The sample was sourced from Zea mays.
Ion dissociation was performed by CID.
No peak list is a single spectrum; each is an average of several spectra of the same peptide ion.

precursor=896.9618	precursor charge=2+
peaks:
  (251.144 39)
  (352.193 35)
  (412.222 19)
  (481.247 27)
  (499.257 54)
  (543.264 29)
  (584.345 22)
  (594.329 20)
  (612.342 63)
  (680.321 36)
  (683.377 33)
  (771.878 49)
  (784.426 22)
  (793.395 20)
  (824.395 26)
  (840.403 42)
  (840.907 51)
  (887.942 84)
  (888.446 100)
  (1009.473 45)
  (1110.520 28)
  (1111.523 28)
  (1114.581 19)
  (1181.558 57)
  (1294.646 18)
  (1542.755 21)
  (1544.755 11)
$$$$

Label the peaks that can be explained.
y3 (412.222) | y4 (543.264) | y5 (680.321) | y6 (793.395) | y8 (1009.473) | y9 (1110.520) | y10 (1181.558) | y11 (1294.646) | y13 (1542.755) | y13^2 (771.878) | y14^2 (840.403) | b2 (251.144) | b3 (352.193) | b4 (499.257) | b5 (612.342) | b6 (683.377) | b7 (784.426) | b4-H2O (481.247) | b5-H2O (594.329) | a5 (584.345) | p-H2O^2 (887.942) | p-NH3^2 (888.446) | y14^2 isotope (840.907) | y9 isotope (1111.523)

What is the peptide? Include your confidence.
IHTFIATSEIHMQHK [very high]

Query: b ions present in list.
b2, b3, b4, b5, b6 and b7.